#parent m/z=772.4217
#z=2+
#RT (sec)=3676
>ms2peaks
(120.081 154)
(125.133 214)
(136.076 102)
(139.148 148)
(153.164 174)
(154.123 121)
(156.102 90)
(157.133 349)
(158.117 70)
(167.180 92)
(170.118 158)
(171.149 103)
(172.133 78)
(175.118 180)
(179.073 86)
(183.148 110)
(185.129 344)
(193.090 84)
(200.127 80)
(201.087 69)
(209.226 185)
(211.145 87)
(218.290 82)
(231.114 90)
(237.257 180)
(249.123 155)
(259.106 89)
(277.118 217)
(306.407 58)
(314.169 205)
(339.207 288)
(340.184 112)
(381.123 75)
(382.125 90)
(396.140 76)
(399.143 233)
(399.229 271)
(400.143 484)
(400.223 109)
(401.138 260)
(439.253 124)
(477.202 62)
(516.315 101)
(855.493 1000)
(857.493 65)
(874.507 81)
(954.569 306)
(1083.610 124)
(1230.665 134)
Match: LAEFEVPLEVLER (prob. 0.99)
PTMs: none; Precursor mass error: -0.3 ppm; Explained intensity: 53%; Bond coverage: 7 of 12; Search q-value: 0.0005; Precursor neutral mass: 1542.829 Da; Stretches of unproven order: L1-A2, P7-E9, V10-E12
Annotation: 120.081 -> immonium F | 157.133 -> a2 | 175.118 -> y1 | 183.148 -> int(PL-CO) | 185.129 -> b2 | 201.087 -> int(AE) | 211.145 -> int(PL) | 249.123 -> int(EF-CO) | 259.106 -> int(EF-H2O) | 277.118 -> int(EF) | 314.169 -> b3 | 340.184 -> int(PLE) | 399.229 -> y3-H2O | 400.223 -> y3-NH3 | 439.253 -> int(EVPL) | 477.202 -> int(AEFE) | 516.315 -> y4 | 855.493 -> y7 | 954.569 -> y8 | 1083.610 -> y9 | 1230.665 -> y10

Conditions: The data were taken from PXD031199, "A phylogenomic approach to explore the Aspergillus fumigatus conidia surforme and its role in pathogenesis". Sample details: material: conidial surface peptides (trypsin shaving); medium: potato dextrose agar. Proteolysis was carried out with trypsin. The instrument used was Q Exactive HF.